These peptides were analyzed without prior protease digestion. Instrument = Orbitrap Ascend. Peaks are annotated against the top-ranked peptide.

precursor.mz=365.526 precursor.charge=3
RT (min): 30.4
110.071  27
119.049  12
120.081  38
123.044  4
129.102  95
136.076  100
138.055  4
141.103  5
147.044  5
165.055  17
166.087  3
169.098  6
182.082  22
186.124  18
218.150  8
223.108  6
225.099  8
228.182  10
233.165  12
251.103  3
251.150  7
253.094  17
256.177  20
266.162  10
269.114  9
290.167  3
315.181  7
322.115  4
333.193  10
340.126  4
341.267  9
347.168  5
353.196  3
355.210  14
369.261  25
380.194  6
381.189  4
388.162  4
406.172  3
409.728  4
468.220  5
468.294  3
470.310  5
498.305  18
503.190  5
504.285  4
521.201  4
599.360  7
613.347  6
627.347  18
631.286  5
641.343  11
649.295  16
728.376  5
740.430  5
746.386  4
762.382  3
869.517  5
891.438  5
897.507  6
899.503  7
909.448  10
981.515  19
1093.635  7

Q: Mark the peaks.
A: 182.082 = y1; 269.114 = y2; 406.172 = y3; 521.201 = y4; 649.295 = y5; 762.382 = y6; 909.448 = y7; 186.124 = b2; 333.193 = b3; 251.103 = y2-H2O; 388.162 = y3-H2O; 503.190 = y4-H2O; 631.286 = y5-H2O; 891.438 = y7-H2O; 169.098 = b2-NH3; 315.181 = b3-H2O; 322.115 = internal DHS-H2O; 340.126 = internal DHS; 381.189 = internal KDH; 468.220 = internal KDHS; 504.285 = internal FLKD; 110.071 = Imm-H; 120.081 = Imm-F; 136.076 = Imm-Y

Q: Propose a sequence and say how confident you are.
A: GKFLKDHSY
Assignment confidence: 0.99

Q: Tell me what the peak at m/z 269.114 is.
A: m/z 269.114: y2, the last 2 residues (SY), charge 1+.

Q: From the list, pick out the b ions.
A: b2 and b3.

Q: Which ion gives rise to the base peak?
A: The peak at m/z 136.076 is Imm-Y: the immonium ion of tyrosine.